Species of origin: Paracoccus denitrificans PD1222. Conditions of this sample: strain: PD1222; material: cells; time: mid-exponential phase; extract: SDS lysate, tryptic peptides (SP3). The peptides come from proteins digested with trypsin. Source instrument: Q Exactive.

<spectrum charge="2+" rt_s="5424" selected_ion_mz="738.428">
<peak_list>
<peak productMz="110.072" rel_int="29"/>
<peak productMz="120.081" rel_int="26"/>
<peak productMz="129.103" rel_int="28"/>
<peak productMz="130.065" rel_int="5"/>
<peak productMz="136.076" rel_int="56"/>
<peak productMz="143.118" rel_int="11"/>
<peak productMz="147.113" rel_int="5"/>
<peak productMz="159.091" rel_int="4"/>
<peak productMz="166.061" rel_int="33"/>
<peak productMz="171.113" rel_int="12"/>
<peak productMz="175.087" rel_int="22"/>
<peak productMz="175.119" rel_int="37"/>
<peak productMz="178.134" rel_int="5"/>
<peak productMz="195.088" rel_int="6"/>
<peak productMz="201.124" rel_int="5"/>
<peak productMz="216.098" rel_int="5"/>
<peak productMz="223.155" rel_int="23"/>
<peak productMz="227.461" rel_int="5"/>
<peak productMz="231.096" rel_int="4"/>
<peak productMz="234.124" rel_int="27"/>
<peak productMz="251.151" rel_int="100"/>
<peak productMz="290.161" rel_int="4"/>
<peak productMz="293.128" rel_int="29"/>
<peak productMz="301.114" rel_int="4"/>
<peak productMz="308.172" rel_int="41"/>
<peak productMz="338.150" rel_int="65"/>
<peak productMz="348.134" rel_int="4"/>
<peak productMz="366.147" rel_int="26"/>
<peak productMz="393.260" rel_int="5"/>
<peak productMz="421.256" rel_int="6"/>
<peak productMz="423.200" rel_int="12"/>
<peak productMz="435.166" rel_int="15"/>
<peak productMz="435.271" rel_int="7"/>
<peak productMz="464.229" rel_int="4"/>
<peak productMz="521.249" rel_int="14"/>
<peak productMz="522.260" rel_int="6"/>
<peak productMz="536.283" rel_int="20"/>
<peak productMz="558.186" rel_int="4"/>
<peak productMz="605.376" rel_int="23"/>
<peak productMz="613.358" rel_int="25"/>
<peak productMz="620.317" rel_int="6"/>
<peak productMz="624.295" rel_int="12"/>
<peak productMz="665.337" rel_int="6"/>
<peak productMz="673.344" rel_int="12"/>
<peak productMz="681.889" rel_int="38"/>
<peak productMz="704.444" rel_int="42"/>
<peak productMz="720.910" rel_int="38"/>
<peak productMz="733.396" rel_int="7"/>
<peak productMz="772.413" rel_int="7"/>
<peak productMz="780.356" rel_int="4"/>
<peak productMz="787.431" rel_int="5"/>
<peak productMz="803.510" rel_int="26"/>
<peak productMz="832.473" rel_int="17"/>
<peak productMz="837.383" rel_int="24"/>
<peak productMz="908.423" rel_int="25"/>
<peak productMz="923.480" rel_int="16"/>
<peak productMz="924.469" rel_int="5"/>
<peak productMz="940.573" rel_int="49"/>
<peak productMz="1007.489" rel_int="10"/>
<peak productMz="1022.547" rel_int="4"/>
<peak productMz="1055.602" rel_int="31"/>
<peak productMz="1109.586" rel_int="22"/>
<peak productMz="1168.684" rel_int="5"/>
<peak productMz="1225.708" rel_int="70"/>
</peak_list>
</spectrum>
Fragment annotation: y1+ +R 175.12, y3+ +FL 435.27, y5+ +GL 605.38, y6+ +V 704.44, y7+ +V 803.51, y8+ +H 940.57, y9+ +D 1055.60, y10+ +L 1168.68, y11+ +G 1225.71, y11++ 613.36, y12++ +H 681.89, b2+ +LH 251.15, b3+ +G 308.17, b4+ +L 421.26, b5+ +D 536.28, b6+ +H 673.34, b7+ +V 772.41, b3-H2O+ 290.16, a2+ 223.16, a4+ 393.26, internal HG 195.09, internal HGLD 423.20, immonium H 110.07, immonium F 120.08
Shortlist:
1. LHGLDHVVGLFLR (0.99)
Modified residues: none; Chemical formula: C69H110N20O16; Share of listed intensity explained: 52%; Bond coverage: 10 of 12; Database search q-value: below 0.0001; Organism: Paracoccus denitrificans; Measured neutral mass: 1474.841 Da; Residues the ladder does not order: G9-L10, F11-L12
Looks chimeric with: GLSQEGIEDLYVAGDNTAFGR (3+, m/z 738.02): b2+ 171.11, y6+ 665.34, y8+ 837.38, y9+ 908.42, y10+ 1007.49